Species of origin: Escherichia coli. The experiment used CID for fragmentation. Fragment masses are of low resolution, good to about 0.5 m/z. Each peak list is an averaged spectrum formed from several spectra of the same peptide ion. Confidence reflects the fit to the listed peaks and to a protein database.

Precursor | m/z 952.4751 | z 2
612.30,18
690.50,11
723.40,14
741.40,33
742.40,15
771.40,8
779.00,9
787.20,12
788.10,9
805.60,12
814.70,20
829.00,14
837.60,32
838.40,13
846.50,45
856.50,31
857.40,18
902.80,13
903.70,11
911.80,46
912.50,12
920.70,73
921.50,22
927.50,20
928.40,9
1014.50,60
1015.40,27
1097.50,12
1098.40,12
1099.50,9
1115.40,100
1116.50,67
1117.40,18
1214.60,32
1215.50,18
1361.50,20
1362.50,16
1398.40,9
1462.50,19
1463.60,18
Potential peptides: {"VLTQTM[Oxidation]VTSADEGGLHTK": 0.99}
PTMs: oxidation on M6; Formula: C79H134N22O30S; Calculated monoisotopic mass: 1902.9357 Da; Cleavages seen: 10 of 17; Source protein: Type II NADH:quinone oxidoreductase (ndh, P00393); Protein positions: 243-260; Organism: Escherichia coli
Marked peaks: 612.30 y6, 723.40 y7-H2O, 741.40 y7, 742.40 y7 13C, 771.40 b7-H2O, 829.00 b16(2+), 846.50 y16(2+), 856.50 y8, 857.40 y8 13C, 927.50 y9, 928.40 y9 13C, 1014.50 y10, 1015.40 y10 13C, 1097.50 y11-H2O, 1115.40 y11, 1116.50 y11 13C, 1214.60 y12, 1215.50 y12 13C, 1361.50 y13, 1362.50 y13 13C